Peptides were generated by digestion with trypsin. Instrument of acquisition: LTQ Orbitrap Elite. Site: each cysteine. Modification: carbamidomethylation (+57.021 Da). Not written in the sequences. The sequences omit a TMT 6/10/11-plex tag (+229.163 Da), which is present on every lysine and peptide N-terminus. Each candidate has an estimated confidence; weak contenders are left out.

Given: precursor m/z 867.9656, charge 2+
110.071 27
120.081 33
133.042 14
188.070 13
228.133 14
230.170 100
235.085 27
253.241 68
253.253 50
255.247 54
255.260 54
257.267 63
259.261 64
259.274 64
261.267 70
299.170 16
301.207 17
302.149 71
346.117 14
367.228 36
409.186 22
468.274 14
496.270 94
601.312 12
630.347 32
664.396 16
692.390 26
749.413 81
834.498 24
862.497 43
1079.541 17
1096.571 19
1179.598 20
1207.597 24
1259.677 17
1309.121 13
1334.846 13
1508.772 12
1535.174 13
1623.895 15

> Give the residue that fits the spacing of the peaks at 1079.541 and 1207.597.
gap=128.056; residue=glutamine (Q); residue mass=128.059

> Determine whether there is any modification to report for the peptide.
None.

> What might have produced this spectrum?
- HEPVGICGQIIPW: 0.99

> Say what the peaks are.
110.071,immonium H
133.042,immonium C(cam)
230.170,cleaved tag
299.170,internal GQI
302.149,y2
346.117,internal CGQ
367.228,b1
468.274,a2
496.270,b2
664.396,a4
692.390,b4
749.413,b5
834.498,a6
862.497,b6
1079.541,b8
1207.597,b9

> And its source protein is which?
Omega-crystallin (MGAL_10B023521, A0A8B6GKQ4), residues 151 to 163; it is shared, with other genes numbering 3.

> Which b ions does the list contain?
b1, b2, b4, b5, b6, b8 and b9.

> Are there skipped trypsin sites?
No site was missed.